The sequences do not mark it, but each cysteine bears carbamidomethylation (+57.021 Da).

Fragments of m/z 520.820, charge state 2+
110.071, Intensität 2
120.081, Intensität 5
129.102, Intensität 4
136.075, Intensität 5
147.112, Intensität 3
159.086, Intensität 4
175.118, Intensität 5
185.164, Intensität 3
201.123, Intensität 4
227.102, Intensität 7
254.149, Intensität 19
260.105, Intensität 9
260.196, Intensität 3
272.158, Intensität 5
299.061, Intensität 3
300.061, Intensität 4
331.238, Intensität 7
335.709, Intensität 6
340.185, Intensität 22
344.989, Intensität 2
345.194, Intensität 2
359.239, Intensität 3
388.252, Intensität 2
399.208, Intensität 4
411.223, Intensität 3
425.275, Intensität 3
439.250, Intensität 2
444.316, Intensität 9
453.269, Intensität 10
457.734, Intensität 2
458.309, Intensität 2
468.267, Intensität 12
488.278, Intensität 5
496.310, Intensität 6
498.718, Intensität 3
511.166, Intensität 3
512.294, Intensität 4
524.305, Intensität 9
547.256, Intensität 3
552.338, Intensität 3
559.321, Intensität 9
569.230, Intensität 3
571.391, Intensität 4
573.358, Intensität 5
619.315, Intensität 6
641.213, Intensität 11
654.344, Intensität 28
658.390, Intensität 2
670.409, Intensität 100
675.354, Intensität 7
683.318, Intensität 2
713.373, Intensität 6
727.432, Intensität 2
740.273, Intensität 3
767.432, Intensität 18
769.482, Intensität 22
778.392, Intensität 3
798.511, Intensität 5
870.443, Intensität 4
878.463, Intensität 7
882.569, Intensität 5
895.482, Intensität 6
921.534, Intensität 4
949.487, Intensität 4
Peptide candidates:
  ASLVPELLAK	confident, 99%
Formula: C48H85N11O14 | Calculated mass: 1039.6277 Da | From protein: 60S ribosomal protein L7 (PPAR00522_LOCUS6996, A0A7S0YHE6) | Precursor neutral mass: 1039.625 Da
Peak labels:
147.11	y1+
444.32	y4+
573.36	y5+
670.41	y6+
335.71	y6++
769.48	y7+
882.57	y8+
272.16	b3+
129.10	y1-H2O+
201.12	y2-NH3+
254.15	b3-H2O+
340.19	int. PEL
439.25	int. LVPE
453.27	int. PELL
524.31	int. PELLA

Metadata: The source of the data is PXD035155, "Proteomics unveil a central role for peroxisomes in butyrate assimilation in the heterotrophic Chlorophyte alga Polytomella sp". Taxon: Polytomella sp. SAG 198.80. Sample conditions: strain: SAG 198.80; material: cells; medium: HBP medium with butyrate (1 gC/L); time: exponential growth phase. Protease for the digest: trypsin. MS/MS acquired on Q Exactive HF.